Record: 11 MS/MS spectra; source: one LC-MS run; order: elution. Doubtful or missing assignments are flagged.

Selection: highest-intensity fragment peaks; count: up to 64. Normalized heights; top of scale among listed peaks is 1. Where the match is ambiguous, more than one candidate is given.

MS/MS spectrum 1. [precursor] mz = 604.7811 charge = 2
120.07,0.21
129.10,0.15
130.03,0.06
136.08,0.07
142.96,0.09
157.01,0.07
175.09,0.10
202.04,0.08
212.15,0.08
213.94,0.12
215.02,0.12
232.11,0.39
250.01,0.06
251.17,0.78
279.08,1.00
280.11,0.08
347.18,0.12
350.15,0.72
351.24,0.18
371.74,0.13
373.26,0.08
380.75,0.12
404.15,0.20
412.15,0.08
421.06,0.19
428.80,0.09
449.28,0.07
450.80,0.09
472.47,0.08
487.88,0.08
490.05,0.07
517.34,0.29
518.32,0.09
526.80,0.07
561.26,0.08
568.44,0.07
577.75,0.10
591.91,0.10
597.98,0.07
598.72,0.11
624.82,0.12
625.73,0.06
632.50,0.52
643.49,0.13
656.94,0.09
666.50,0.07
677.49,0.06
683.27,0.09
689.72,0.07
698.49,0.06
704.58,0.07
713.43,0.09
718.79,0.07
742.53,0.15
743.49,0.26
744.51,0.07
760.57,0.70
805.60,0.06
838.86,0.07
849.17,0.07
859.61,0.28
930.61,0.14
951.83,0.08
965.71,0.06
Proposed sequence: DYAVQDLGN[Deamidated]GR
Estimated confidence: confident, 99%
Chemical formula: C50H77N15O20 | Calculated mass: 1207.5469 Da | Cleavages seen: 9 of 10 | Taxon: Methylorubrum extorquens | Observed mass: 1207.548 Da
Peak labels:
- Imm-Y, 136.08
- y1, 175.09
- y2, 232.11
- a2, 251.17
- b2, 279.08
- y3, 347.18
- b3, 350.15
- b3 13C, 351.24
- y7^2, 380.75
- y4, 404.15
- b4, 449.28
- y5, 517.34
- y5 13C, 518.32
- y6, 632.50
- y7-17, 743.49
- y7-17 13C, 744.51
- y7, 760.57
- b7, 805.60
- y8, 859.61
- y9, 930.61

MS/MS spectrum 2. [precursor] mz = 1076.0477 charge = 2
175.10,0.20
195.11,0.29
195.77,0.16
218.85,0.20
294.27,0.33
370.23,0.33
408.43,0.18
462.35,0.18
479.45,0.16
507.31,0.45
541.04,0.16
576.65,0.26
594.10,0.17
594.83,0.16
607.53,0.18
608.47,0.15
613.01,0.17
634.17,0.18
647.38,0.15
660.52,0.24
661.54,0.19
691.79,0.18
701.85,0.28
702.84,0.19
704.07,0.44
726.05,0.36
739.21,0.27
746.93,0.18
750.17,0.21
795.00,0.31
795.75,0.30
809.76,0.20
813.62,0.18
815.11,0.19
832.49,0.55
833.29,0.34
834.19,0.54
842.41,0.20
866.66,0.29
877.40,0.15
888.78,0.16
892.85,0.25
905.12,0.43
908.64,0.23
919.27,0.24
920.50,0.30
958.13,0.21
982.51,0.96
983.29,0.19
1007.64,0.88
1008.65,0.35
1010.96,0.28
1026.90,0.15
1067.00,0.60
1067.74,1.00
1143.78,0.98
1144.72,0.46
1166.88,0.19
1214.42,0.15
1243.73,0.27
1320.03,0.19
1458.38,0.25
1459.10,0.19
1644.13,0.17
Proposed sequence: HGVNVSVTNVPVDGDAAETLR with an M+1 precursor
Estimated confidence: fairly confident, 90%
Also possible: HGVNVSVTTIPVDGDAAETLR (doubtful, 10%)
Chemical formula: C90H148N28O33 | Calculated mass: 2149.0764 Da | Cleavages seen: 8 of 20 | Observed mass: 2150.081 Da (M+1 peak)
Peak labels under the best match:
- y1, 175.10
- b2, 195.11
- b3, 294.27
- a5, 479.45
- b5, 507.31
- y12-18^2, 613.01
- y6, 660.52
- y16-18^2, 813.62
- y8, 832.49
- y8 13C, 833.29
- b9, 908.64
- b10, 1007.64
- b10 13C, 1008.65
- prec-18^2, 1067.00
- y11, 1143.78
- y11 13C, 1144.72

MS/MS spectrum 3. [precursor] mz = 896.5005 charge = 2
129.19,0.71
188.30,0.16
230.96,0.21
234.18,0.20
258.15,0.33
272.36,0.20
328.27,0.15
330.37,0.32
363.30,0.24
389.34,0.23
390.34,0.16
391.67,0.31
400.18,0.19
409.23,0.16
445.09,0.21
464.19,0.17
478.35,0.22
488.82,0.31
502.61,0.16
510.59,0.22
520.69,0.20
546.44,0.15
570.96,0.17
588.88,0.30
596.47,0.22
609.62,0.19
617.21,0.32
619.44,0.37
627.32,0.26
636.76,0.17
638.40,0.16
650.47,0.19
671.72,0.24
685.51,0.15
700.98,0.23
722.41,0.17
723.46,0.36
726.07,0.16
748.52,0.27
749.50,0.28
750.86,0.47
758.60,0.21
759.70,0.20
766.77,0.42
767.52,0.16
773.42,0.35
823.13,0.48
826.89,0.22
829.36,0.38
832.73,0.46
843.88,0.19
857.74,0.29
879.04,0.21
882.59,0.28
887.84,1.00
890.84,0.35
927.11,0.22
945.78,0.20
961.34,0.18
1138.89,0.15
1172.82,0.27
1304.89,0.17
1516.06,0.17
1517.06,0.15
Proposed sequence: KYVEVEADLKQVLEK with an M+1 precursor
Estimated confidence: confident, 99%
Chemical formula: C81H135N19O26 | Calculated mass: 1789.9826 Da | Cleavages seen: 8 of 14 | Observed mass: 1790.986 Da (M+1 peak)
Peak labels:
- y1-18, 129.19
- a3, 363.30
- y3, 389.34
- b3, 391.67
- b5, 619.44
- y11^2, 636.76
- y12^2, 700.98
- b6, 748.52
- y13^2, 750.86
- b13^2, 758.60
- b14^2 or y14-18^2, 823.13
- y7, 857.74
- y10, 1172.82
- b13, 1516.06
- b13 13C, 1517.06

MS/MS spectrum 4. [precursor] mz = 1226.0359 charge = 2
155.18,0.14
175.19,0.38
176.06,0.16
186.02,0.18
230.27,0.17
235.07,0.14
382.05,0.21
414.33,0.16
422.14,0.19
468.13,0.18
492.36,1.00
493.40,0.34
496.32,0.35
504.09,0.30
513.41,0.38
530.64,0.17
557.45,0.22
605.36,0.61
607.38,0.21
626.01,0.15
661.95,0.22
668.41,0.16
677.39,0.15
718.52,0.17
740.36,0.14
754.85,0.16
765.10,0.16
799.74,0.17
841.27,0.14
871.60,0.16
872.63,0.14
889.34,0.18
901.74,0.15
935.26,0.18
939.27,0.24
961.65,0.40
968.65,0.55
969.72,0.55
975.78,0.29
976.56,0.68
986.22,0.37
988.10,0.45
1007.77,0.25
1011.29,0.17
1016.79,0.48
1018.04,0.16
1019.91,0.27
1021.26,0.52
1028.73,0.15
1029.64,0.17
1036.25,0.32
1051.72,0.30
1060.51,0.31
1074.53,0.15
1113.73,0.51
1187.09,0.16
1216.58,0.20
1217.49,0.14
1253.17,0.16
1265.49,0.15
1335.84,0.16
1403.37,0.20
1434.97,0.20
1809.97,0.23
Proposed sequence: GQNNVQGSC[Carbamidomethyl]DMGSFPHELPGYR with an M+1 precursor
Estimated confidence: confident, 99%
Chemical formula: C102H152N32O35S2 | Calculated mass: 2449.0539 Da | Cleavages seen: 12 of 21 | Observed mass: 2450.057 Da (M+1 peak)
Peak labels:
- y1, 175.19
- b2, 186.02
- b4, 414.33
- y4, 492.36
- y4 13C, 493.40
- b5-17, 496.32
- b5, 513.41
- y5, 605.36
- y7, 871.60
- y8, 968.65
- b19^2, 1028.73
- b10, 1060.51
- prec-18^2, 1216.58
- b13, 1335.84
- y16, 1809.97

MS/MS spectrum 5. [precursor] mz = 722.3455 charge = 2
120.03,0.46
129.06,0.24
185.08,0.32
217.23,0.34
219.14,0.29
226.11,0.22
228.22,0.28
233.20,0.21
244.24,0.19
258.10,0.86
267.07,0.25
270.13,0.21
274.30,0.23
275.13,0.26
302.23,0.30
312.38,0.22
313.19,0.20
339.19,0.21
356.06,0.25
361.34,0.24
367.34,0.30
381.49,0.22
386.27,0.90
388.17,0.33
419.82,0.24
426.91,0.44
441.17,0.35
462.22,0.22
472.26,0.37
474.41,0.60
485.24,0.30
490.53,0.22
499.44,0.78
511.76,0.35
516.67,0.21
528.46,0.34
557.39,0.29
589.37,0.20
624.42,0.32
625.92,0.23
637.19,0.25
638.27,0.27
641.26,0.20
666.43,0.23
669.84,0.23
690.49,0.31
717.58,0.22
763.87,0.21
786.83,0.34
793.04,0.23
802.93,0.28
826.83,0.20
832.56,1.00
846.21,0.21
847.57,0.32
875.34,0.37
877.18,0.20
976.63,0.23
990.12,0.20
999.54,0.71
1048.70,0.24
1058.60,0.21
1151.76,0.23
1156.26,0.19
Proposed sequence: [Carbamyl]-DVQLIDQDGQNR
Estimated confidence: fairly confident, 85%
Also possible: none of these (doubtful, 15%)
Chemical formula: C57H94N20O24 | Calculated mass: 1442.6750 Da | Cleavages seen: 6 of 11 | Taxon: Methylorubrum extorquens | Observed mass: 1442.676 Da
Peak labels:
- b3, 386.27
- y4, 474.41
- b4, 499.44
- y5, 589.37
- y6, 717.58
- y7, 832.56
- y9, 1058.60

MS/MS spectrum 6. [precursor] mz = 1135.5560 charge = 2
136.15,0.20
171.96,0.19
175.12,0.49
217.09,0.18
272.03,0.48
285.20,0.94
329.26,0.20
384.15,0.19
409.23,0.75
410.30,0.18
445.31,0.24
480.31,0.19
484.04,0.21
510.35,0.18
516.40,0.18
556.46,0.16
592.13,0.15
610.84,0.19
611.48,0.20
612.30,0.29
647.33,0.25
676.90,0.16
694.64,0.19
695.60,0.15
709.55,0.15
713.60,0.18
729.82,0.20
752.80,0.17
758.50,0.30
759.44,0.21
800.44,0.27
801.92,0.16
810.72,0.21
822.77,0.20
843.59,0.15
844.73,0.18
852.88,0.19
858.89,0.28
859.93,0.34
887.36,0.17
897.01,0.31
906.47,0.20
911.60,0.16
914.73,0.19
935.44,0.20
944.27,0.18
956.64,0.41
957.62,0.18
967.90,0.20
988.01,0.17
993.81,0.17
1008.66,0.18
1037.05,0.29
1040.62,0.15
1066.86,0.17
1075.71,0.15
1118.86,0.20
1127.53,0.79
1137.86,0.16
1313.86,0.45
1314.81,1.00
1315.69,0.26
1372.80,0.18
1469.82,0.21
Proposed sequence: NGIVC[Carbamidomethyl]NANIPTEEVFTTPHR with an M+1 precursor
Estimated confidence: fairly confident, 95%
Chemical formula: C97H153N29O32S | Calculated mass: 2268.0957 Da | Cleavages seen: 10 of 19 | Observed mass: 2269.097 Da (M+1 peak)
Peak labels:
- b2, 171.96
- y1, 175.12
- b3, 285.20
- b4, 384.15
- y3, 409.23
- y3 13C, 410.30
- y4, 510.35
- a5, 516.40
- y5, 611.48
- y6, 758.50
- b8, 843.59
- b9, 956.64
- b9 13C, 957.62
- y11, 1313.86

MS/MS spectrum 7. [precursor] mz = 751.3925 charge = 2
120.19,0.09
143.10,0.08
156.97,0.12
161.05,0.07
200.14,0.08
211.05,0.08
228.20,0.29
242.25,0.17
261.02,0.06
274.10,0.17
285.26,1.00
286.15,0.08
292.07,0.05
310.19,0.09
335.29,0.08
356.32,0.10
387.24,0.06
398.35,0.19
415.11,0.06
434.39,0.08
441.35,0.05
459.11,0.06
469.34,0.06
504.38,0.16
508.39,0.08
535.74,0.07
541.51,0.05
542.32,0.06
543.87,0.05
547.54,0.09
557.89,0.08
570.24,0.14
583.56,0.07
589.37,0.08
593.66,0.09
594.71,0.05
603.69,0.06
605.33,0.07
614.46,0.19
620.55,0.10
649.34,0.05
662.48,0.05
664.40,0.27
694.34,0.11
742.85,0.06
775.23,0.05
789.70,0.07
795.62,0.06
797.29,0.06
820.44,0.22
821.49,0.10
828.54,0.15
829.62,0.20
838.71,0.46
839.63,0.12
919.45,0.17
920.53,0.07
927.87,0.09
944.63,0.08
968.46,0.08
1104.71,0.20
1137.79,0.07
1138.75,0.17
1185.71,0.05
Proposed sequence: [Carbamyl]-AIGLGQVRPGYDAAA
Estimated confidence: fairly confident, 90%
Chemical formula: C65H104N20O21 | Calculated mass: 1500.7685 Da | Cleavages seen: 7 of 14 | Observed mass: 1500.770 Da
Peak labels:
- y2-18, 143.10
- y2, 161.05
- a2, 200.14
- b2, 228.20
- b3, 285.26
- b4, 398.35
- y11-18^2, 543.87
- y7, 664.40
- y8, 820.44
- y8 13C, 821.49
- b8, 838.71
- b8 13C, 839.63
- y9, 919.45
- y9 13C, 920.53
- y11, 1104.71
- b11-18, 1137.79
- b11-17, 1138.75

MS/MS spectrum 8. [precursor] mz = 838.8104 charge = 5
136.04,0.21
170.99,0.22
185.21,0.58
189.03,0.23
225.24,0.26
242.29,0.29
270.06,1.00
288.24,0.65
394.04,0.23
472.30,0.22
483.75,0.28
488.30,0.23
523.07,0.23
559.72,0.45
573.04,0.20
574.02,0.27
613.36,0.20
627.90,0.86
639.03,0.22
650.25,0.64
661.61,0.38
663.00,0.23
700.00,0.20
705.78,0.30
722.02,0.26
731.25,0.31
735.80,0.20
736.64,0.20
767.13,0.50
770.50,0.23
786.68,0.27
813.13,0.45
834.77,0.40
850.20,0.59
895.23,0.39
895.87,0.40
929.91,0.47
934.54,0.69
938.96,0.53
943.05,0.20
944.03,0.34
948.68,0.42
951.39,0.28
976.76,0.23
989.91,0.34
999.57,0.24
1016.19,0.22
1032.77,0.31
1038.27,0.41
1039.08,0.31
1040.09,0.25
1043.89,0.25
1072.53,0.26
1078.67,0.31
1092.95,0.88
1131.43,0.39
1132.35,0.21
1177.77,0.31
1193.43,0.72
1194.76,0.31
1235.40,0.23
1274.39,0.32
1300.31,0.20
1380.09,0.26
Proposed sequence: STVIGGVNADYSVLTDKDEAGNRQTHWQDPWLFAQNR with an M+1 precursor
Estimated confidence: fairly confident, 85%
Also possible: none of these (doubtful, 15%)
Chemical formula: C183H274N54O60 | Calculated mass: 4188.0049 Da | Cleavages seen: 10 of 36 | Taxon: Methylorubrum extorquens | Observed mass: 4189.016 Da (M+1 peak)
Peak labels:
- Imm-Y, 136.04
- b2-18, 170.99
- b2, 189.03
- b3, 288.24
- y4, 488.30
- y9^2, 574.02
- y13^2, 850.20
- y7, 934.54
- y26^3 or b21-18^2, 1038.27
- y27^3, 1092.95
- y19^2, 1177.77
- y20^2, 1235.40
- y10, 1274.39

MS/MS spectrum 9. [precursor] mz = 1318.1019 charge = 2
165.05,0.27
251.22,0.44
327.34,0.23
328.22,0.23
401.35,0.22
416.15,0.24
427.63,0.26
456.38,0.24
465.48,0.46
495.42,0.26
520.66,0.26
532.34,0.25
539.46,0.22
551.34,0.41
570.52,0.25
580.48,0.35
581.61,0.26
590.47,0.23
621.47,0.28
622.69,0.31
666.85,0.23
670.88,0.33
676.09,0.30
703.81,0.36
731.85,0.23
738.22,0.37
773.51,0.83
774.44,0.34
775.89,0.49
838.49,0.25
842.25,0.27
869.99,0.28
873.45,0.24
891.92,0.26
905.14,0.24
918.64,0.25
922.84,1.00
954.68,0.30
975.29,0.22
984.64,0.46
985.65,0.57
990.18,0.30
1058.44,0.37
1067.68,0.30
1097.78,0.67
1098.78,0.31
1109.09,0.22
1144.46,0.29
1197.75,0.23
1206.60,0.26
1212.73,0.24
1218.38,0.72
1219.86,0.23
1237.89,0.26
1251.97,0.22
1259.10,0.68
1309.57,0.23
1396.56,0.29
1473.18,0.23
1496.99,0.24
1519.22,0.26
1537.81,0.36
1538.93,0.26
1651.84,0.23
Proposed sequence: HLVDDGFTVLPYC[Carbamidomethyl]NDDPVIC[Carbamidomethyl]ER with an M+1 precursor
Estimated confidence: leaning, 80%
Also possible: none of these (doubtful, 20%)
Observed mass: 2634.189 Da (M+1 peak)
Peak labels:
- b2, 251.22
- b4, 465.48
- b5, 580.48
- y6, 773.51
- y6 13C, 774.44
- b9, 984.64
- b10, 1097.78
- b10 13C, 1098.78
- prec-17^2, 1309.57
- y12, 1537.81
- y12 13C, 1538.93

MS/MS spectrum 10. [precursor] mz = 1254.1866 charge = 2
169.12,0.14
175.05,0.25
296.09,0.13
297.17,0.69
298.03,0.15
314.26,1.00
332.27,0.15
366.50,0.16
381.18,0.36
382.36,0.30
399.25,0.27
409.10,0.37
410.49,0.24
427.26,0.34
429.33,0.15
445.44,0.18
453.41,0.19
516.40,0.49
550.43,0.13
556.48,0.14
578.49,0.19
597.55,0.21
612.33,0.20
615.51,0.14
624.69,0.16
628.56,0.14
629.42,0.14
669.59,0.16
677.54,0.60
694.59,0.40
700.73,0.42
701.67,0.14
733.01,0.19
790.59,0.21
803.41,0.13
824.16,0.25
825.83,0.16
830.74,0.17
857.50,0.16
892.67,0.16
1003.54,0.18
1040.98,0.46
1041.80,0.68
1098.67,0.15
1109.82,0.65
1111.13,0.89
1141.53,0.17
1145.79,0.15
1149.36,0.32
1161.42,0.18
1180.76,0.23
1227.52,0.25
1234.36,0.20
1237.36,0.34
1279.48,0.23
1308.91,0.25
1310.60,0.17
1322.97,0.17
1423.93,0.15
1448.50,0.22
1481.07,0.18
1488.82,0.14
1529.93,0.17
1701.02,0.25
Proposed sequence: QGQIPAVIYGGN[Deamidated]QAPQAIAIDLIR
Estimated confidence: fairly confident, 85%
Also possible: QGQIPAVIYGGNQ[Deamidated]APQAIAIDLIR (doubtful, 10%)
Chemical formula: C112H183N31O34 | Calculated mass: 2506.3544 Da | Cleavages seen: 12 of 23 | Taxon: Methylorubrum extorquens | Observed mass: 2506.359 Da
Peak labels under the best match:
- b2-17, 169.12
- b3-17, 297.17
- b3, 314.26
- a4, 399.25
- b4, 427.26
- y4, 516.40
- b6-17, 578.49
- y5, 629.42
- b7-17, 677.54
- b7, 694.59
- y6, 700.73
- y6 13C, 701.67
- b8-17, 790.59
- y20^2, 1040.98
- y10, 1109.82
- y11, 1180.76
- y12, 1308.91
- y13, 1423.93
- y14, 1481.07
- y16, 1701.02

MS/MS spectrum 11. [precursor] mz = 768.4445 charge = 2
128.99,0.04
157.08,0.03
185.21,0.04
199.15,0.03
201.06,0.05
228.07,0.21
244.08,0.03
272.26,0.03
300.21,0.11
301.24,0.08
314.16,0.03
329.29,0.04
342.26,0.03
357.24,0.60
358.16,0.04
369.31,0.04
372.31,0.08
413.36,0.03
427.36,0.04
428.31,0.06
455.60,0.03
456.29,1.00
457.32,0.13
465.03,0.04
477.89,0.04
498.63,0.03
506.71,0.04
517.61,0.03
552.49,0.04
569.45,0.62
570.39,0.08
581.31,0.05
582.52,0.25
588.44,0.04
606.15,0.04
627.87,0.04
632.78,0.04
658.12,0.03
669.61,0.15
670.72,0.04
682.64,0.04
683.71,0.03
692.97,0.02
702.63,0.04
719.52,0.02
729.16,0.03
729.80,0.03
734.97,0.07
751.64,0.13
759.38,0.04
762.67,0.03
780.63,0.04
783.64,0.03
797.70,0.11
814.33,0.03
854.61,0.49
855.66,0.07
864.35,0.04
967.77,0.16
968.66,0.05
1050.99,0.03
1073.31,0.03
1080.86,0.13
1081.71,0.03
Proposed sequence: [Carbamyl]-LAEVLIGQSPIAGPK
Estimated confidence: fairly confident, 90%
Chemical formula: C69H118N18O21 | Calculated mass: 1534.8719 Da | Cleavages seen: 10 of 14 | Taxon: Methylorubrum extorquens | Observed mass: 1534.874 Da
Peak labels:
- b1, 157.08
- b2, 228.07
- a3, 329.29
- b3, 357.24
- b3 13C, 358.16
- y4, 372.31
- b4, 456.29
- b4 13C, 457.32
- b5, 569.45
- b5 13C, 570.39
- y6, 582.52
- y7, 669.61
- y7 13C, 670.72
- b6, 682.64
- y8-17, 780.63
- y8, 797.70
- y9, 854.61
- y9 13C, 855.66
- y10, 967.77
- y10 13C, 968.66
- y11, 1080.86
- y11 13C, 1081.71

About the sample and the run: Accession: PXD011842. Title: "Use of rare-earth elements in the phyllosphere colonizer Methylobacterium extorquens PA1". Sample from Methylorubrum extorquens PA1. Experimental condition: strain: PA1; material: bacterial cells. Digestion of the proteins employed trypsin. Mass spectrometer: Orbitrap Fusion. Fragmentation method: HCD. The fragment scans are low resolution (about ±0.5 m/z).